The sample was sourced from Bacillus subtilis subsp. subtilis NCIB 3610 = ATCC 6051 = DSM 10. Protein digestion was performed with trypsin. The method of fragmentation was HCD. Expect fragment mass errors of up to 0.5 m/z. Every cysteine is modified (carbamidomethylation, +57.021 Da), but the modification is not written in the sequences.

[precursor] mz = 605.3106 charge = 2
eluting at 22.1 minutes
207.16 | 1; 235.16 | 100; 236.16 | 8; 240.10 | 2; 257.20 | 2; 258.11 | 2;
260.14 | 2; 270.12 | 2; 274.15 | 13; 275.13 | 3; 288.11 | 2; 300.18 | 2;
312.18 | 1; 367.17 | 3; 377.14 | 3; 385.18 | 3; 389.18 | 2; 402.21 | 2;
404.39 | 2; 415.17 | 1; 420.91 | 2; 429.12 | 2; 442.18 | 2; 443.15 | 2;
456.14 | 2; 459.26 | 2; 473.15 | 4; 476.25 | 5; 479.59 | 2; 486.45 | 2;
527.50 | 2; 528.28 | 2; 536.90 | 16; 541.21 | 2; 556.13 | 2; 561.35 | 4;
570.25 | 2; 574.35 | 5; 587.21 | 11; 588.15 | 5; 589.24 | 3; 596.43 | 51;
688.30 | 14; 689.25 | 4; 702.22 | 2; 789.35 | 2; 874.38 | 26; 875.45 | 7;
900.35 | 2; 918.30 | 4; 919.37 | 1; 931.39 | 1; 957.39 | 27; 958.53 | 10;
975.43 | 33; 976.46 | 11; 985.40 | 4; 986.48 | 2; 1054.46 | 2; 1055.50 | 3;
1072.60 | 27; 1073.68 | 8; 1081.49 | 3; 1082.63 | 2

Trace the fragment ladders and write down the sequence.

The neutral mass of the precursor (m/z 605.3106, 2+) is 1208.607 Da.

y series (read from the C-terminus; start 19.018, water plus a proton):
y2 274.15: +255.13 = a gap that fits R + V (order open)
y3 402.21: +128.06 = K/Q
y4 473.15: +70.94 = A
y5 587.21: +114.06 = N
y6 688.30: +101.09 = T
y7 874.38: +186.08 = W
y8 975.43: +101.05 = T
y9 1072.60: +97.17 = P
Spacing between the final y ion and MH+: 137.01 = H

From these steps alone: HPTWTNA(K/Q)<255.13>.

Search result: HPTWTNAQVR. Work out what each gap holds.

255.13 = VR (calculated 255.170)
Calculated mass 1208.605 Da; observed 1208.607 Da.

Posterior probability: 0.99
Ion assignments:
  235.16 b(2)
  257.20 y(2)-NH3
  274.15 y(2)
  385.18 y(3)-NH3
  402.21 y(3)
  473.15 y(4)
  536.90 y(9) 2+
  587.21 y(5)
  588.15 y(5) isotope
  596.43 parent-H2O 2+
  688.30 y(6)
  689.25 y(6) isotope
  874.38 y(7)
  875.45 y(7) isotope
  918.30 b(8)-H2O
  957.39 y(8)-H2O
  958.53 y(8)-H2O isotope
  975.43 y(8)
  976.46 y(8) isotope
  1054.46 y(9)-H2O
  1055.50 y(9)-NH3
  1072.60 y(9)
  1073.68 y(9) isotope